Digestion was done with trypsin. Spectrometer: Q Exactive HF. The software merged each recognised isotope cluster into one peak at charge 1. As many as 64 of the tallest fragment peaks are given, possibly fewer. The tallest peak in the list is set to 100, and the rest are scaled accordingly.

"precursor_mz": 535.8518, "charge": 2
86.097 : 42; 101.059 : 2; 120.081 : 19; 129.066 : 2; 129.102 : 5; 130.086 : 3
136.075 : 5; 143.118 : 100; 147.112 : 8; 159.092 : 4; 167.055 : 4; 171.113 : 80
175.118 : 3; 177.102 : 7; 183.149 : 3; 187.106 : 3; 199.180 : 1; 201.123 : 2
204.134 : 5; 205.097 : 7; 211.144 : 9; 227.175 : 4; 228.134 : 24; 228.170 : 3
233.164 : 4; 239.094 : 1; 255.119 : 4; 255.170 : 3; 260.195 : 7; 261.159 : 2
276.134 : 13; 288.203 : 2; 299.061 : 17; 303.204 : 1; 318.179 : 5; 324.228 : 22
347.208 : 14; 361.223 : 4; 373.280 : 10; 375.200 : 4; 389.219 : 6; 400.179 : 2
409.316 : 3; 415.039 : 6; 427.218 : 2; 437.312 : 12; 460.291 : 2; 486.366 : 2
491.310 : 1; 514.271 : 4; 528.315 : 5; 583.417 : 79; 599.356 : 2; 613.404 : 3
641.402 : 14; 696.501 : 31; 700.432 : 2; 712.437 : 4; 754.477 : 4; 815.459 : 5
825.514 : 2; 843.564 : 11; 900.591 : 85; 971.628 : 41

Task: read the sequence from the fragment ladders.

Neutral mass 1069.689 Da (precursor m/z 535.8518, 2+).

y ions in order from the C-terminus, measured from water plus a proton (19.018):
y1 147.112: +128.094 = K
y2 260.195: +113.083 = L/I
y3 373.280: +113.085 = L/I
y4 486.366: +113.086 = L/I
y5 583.417: +97.051 = P
y6 696.501: +113.084 = L/I
y7 843.564: +147.063 = F
y8 900.591: +57.027 = G
y9 971.628: +71.037 = A
Subtract the last y ion from the whole peptide (MH+): 99.07 = V

Starting from a proton (1.007), the b series reads from the N-terminus:
b2 171.113: +170.106 = a gap, perhaps A + V, or G + L/I
b3 228.134: +57.021 = G
b4 375.200: +147.066 = F

Matched to VAGFLPLLLK, 1069.690 Da calc. Caveat: nothing in these steps tells L from I.

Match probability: 0.99
Peak identities: 143.118 -> a2, 900.591 -> y8, 171.113 -> b2, 583.417 -> y5, 86.097 -> Imm-L/I, 971.628 -> y9, 696.501 -> y6, 228.134 -> b3, 324.228 -> LPL internal, 120.081 -> Imm-F, 347.208 -> a4, 276.134 -> AGF internal, 437.312 -> LPLL internal, 843.564 -> y7, 373.280 -> y3, 211.144 -> LP internal, 147.112 -> y1, 177.102 -> GF-CO internal, 205.097 -> GF internal, 260.195 -> y2, 389.219 -> AGFL internal, 129.102 -> y1-H2O, 318.179 -> GFL internal, 233.164 -> FL-CO internal, 227.175 -> LL internal, 375.200 -> b4, 183.149 -> LP-CO internal, 130.086 -> y1-NH3, 129.066 -> AG internal, 261.159 -> FL internal, 486.366 -> y4, 199.180 -> LL-CO internal